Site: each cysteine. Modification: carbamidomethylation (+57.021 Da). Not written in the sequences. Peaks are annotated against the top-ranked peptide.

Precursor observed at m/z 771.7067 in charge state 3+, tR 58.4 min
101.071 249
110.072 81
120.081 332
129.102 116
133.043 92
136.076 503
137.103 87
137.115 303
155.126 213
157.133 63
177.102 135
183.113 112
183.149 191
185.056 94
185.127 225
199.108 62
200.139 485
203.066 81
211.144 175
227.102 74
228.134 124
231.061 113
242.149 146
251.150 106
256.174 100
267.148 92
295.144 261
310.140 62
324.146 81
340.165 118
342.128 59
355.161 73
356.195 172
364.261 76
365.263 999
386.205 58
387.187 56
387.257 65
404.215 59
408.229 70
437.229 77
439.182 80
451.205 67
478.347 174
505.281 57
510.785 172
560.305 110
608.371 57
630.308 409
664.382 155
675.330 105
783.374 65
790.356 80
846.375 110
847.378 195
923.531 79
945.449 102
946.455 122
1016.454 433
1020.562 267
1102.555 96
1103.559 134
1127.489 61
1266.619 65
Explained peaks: imm(H) (110.072), imm(C(cam)) (133.043), y(1)-18 (137.115), y(1) (155.126), a(2) (203.066), b(2) (231.061), y(2) (256.174), y(9)^2 (510.785), y(9) (1020.562)
Match: DDGCCLWHLK[Label:13C(6)15N(2)]PPSCPLLTK[Label:13C(6)15N(2)]
Certainty: 40%
Other candidates: none of these, 60%

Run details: Species sampled: Homo sapiens. Recorded for this sample: strain: HEK293T; material: nuclear extract pull-down; extract: mononucleosome pull-down, in-gel digest; bait: H2AK119ub1 mononucleosome and unmodified H2A mononucleosome mixed. Enzyme: trypsin. Peptides were fragmented with HCD and the spectra were recorded on Q Exactive.